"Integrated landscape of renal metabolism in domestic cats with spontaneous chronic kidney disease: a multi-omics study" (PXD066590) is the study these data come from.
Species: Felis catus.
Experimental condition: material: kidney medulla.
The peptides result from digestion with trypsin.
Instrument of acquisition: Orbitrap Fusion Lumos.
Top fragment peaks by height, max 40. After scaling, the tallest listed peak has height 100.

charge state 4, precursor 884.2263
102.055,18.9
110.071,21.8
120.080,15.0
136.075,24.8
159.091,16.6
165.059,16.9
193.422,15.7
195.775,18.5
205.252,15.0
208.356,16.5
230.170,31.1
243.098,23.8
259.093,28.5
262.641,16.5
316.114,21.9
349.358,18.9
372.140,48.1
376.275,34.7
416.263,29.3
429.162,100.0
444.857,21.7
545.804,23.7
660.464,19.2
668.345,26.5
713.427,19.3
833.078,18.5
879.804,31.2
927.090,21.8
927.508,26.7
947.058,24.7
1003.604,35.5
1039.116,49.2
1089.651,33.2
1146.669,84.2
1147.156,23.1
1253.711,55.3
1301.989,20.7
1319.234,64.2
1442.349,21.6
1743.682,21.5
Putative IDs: {"(ac)-AEEGIAAGGVMDVNTALQEVLK(tmt)TALIHDGLAR": 0.90}
Chemical formula: C150[13C]4H258N41[15N]O50S
Monoisotopic mass: 3532.8762 Da
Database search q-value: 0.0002
Taxon: Felis catus
Observed mass: 3532.876 Da
Residues whose order the peaks leave open: A1-E2, I5-V10, D12-V13, Q18-I26, H27-D28, G29-R32
Labelled peaks: y4+ (416.263), y6+ (668.345), y15++ (947.058), y16++ (1003.604), y17++ (1039.116), y18++ (1089.651), y19++ (1146.669), y21++ (1253.711), y22++ (1319.234), b2+ (243.098), b3+ (372.140), b4+ (429.162), internal EE (259.093), internal EEG (316.114), imm. E (102.055), imm. H (110.071), intact tag (230.170)